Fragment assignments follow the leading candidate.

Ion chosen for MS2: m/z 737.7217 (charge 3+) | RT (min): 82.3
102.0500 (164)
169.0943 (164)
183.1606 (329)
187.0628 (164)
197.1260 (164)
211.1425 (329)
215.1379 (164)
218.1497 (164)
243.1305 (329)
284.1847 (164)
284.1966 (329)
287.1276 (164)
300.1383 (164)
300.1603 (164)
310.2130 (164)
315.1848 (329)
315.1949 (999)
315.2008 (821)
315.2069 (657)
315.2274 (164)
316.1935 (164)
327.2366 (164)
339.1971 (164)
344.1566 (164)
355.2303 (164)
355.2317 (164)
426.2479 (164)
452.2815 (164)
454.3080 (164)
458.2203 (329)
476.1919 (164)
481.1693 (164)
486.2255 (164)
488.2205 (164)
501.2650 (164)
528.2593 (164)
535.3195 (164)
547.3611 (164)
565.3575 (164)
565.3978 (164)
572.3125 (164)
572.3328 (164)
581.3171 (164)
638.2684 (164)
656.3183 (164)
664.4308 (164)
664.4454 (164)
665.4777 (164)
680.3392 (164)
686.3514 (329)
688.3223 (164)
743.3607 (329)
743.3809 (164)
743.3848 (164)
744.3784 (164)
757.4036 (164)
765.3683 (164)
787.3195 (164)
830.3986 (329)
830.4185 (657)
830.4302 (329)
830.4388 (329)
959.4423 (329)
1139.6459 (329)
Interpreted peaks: 218.1497 -> y2, 284.1966 -> b3, 310.2130 -> internal PIV, 315.2008 -> y3, 327.2366 -> a4, 355.2317 -> b4, 452.2815 -> b5, 501.2650 -> y5, 528.2593 -> y11-NH3(2+), 547.3611 -> b6-H2O, 572.3125 -> y6, 656.3183 -> y14-H2O(2+), 664.4454 -> b7, 686.3514 -> y7, 743.3607 -> y8, 830.3986 -> y9, 959.4423 -> y10
Likeliest peptide: LGIAPIVMSAGELESGNAGEPAK
Conf.: almost certain, 99%
Error: +8.1 ppm
Share of listed intensity explained: 28%
Bond coverage: 12 of 22
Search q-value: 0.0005
Observed mass: 2210.143 Da

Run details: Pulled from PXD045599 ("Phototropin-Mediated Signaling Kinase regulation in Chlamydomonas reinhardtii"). Origin (species): Chlamydomonas reinhardtii. Proteolysis was carried out with trypsin. Tandem mass spectra were obtained on TripleTOF 5600.